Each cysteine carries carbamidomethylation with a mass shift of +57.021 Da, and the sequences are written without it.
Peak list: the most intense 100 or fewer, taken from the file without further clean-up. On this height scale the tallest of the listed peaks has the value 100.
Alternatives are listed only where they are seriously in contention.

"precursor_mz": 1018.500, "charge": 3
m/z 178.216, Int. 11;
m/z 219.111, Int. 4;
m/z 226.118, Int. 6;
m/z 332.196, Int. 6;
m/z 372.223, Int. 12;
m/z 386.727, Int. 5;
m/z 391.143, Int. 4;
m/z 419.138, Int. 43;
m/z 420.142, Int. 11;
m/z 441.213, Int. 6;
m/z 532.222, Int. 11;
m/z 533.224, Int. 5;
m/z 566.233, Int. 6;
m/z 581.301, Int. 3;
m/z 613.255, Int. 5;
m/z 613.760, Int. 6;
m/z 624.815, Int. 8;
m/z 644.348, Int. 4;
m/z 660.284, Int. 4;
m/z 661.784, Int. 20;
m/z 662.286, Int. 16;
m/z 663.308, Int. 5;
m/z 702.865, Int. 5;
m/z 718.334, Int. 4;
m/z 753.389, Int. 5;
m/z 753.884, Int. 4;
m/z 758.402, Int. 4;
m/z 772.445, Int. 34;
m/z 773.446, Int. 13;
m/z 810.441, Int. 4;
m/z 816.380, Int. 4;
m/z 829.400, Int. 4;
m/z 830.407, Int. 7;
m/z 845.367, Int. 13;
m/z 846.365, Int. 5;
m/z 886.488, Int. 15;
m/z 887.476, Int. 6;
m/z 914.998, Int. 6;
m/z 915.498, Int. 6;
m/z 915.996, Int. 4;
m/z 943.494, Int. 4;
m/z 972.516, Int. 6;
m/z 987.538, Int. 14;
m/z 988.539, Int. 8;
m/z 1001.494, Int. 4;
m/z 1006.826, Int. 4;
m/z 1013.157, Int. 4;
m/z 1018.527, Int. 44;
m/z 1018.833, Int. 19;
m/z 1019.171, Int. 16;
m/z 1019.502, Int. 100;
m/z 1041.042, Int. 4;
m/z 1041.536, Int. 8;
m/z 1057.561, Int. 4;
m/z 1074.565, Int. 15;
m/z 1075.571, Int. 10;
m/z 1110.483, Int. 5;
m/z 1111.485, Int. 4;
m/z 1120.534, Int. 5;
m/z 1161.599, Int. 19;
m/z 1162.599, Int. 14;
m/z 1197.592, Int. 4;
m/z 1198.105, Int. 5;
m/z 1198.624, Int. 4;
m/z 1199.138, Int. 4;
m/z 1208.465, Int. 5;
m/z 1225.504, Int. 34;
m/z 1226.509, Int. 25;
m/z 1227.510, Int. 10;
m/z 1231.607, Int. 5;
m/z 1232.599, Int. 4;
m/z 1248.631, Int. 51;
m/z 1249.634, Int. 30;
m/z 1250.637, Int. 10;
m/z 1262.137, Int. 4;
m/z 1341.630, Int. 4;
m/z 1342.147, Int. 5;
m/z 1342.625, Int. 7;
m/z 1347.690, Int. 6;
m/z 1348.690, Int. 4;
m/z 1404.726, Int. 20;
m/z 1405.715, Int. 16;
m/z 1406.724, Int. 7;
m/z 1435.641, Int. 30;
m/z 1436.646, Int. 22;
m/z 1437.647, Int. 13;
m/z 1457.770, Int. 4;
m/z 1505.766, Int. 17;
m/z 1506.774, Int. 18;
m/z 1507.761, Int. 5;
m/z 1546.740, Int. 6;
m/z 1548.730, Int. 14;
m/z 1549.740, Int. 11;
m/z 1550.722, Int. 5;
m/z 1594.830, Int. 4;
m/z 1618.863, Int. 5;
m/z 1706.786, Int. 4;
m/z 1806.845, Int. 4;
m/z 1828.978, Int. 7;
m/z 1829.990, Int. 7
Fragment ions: {"1248.631": "y(11)", "419.138": "b(3)", "1225.504": "b(10)", "772.445": "y(6)", "1435.641": "b(12)", "1249.634": "y(11)+i", "1226.509": "b(10)+i", "1436.646": "b(12)+i", "1404.726": "y(13)", "661.784": "b(11)²⁺", "1161.599": "y(10)", "1506.774": "y(14)+i", "1505.766": "y(14)", "662.286": "b(11)²⁺+i", "1074.565": "y(9)", "886.488": "y(7)", "987.538": "y(8)", "1162.599": "y(10)+i", "1548.730": "b(13)", "1437.647": "b(12)+2i", "773.446": "y(6)+i", "845.367": "b(7)", "372.223": "y(3)", "420.142": "b(3)+i", "532.222": "b(4)", "1549.740": "b(13)+i", "1250.637": "y(11)+2i", "1227.510": "b(10)+2i", "1075.571": "y(9)+i", "624.815": "y(11)²⁺", "1041.536": "y(19)²⁺+i", "988.539": "y(8)+i", "1828.978": "y(17)", "1829.990": "y(17)+i", "1347.690": "y(12)", "915.498": "y(17)²⁺+i", "972.516": "y(18)²⁺", "613.760": "b(10)²⁺+i", "226.118": "PQ internal", "914.998": "y(17)²⁺", "753.389": "y(14)²⁺", "846.365": "b(7)+i", "1231.607": "y(11)-NH3", "533.224": "b(4)+i", "702.865": "y(13)²⁺", "386.727": "y(6)²⁺", "613.255": "b(10)²⁺", "1618.863": "y(15)", "1208.465": "b(10)-NH3", "1110.483": "b(9)", "753.884": "y(14)²⁺+i", "1041.042": "y(19)²⁺", "660.284": "b(5)", "1348.690": "y(12)+i", "1197.592": "y(22)²⁺", "1706.786": "b(15)", "1111.485": "b(9)+i", "816.380": "b(14)-H2O²⁺", "718.334": "b(12)²⁺", "1341.630": "b(24)²⁺", "391.143": "a(3)", "915.996": "y(17)²⁺+2i", "581.301": "y(10)²⁺"}
Suggested sequence: [Gln->pyro-Glu]-QFCLQNAQHDPLLTGVSSSTNPFRPQK [confident]
Mods: cyclisation to pyroglutamate on the N-terminus | Chemical formula: C133H205N39O42S | Explained intensity: 68% | Bond coverage: 19 of 26

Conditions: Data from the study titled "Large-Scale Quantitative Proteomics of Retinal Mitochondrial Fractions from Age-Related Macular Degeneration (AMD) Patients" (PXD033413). Taxon: Homo sapiens. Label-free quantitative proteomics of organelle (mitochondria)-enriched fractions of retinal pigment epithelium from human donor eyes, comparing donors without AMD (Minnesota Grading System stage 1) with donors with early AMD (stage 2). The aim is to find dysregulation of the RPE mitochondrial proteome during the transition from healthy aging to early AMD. Experimental condition: material: retinal pigment epithelium, organelle-enriched fraction; clinical group: no AMD (Minnesota Grading System stage 1). Proteolysis: trypsin. The instrument used was Orbitrap Fusion Lumos.